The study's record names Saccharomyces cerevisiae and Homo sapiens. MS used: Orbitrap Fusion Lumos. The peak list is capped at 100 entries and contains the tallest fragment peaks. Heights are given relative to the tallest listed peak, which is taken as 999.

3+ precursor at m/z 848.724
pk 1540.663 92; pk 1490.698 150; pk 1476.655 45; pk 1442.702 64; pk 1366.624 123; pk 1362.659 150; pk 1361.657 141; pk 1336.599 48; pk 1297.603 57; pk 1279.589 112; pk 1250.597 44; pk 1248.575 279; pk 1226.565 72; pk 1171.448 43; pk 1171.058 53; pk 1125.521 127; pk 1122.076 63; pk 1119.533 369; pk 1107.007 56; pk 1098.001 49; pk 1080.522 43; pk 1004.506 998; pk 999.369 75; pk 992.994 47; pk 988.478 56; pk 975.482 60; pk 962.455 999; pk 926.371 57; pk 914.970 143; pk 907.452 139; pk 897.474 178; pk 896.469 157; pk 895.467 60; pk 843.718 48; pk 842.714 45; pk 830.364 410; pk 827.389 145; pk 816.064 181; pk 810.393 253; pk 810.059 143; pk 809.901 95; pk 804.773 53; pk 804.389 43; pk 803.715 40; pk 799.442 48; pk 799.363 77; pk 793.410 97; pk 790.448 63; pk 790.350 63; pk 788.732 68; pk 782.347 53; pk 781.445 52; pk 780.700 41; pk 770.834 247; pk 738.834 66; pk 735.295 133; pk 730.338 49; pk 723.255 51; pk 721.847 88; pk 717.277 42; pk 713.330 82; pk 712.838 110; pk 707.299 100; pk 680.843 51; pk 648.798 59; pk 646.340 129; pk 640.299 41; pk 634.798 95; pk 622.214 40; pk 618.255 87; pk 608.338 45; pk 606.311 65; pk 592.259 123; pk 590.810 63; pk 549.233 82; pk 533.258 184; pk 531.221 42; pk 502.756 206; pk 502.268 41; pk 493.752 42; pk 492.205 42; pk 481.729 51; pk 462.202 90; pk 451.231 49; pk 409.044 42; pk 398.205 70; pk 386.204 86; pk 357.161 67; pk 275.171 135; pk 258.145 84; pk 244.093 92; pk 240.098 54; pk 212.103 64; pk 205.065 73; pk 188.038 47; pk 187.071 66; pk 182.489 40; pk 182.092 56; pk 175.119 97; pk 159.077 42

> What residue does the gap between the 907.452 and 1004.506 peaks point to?
gap=97.054; residue=proline (P); residue mass=97.053

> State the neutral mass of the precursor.
M = (m/z − 1.00728) × 3 = 2543.150 Da.

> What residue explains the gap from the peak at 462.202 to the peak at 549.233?
With a residue mass of 87.032, serine (S) matches the gap of 87.031.

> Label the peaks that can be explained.
275.17 is y2 +QK; 533.26 is y4 +EE; 646.34 is y5 +I; 793.41 is y6 +F; 907.45 is y7 +N; 1004.51 is y8 +P; 502.76 is y8²⁺; 1119.53 is y9 +D; 1248.58 is y10 +E; 1361.66 is y11 +L; 1490.70 is y12 +E; 809.90 is y13²⁺ +K; 914.97 is y15²⁺ +PL; 780.70 is y19³⁺; 205.07 is b2 +GM[Oxidation]; 462.20 is b4 +KE; 549.23 is b5 +S; 926.37 is b8 +S[Phospho]PL; 592.26 is b10²⁺ +KE; 648.80 is b11²⁺ +L; 1540.66 is b13 +ED; 770.83 is b13²⁺; 258.15 is y2-NH3; 386.20 is y3-H2O; 493.75 is y8-H2O²⁺; 992.99 is y17-H3PO4²⁺; 1098.00 is y18-NH3²⁺; 398.21 is b4-CH4SO; 531.22 is b5-H2O; 618.26 is b6-H3PO4; 1476.66 is b13-CH4SO; 721.85 is b13-H3PO4²⁺; 827.39 is b15-H3PO4²⁺; 816.06 is precursor-H3PO4³⁺; 842.71 is precursor-H2O³⁺; 212.10 is int PN; 492.21 is int M[Oxidation]KES; 730.34 is int PNFIEE; 1362.66 is y11+i

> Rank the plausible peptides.
GM[Oxidation]KESS[Phospho]PLKELEDPNFIEEQK
Match confidence: good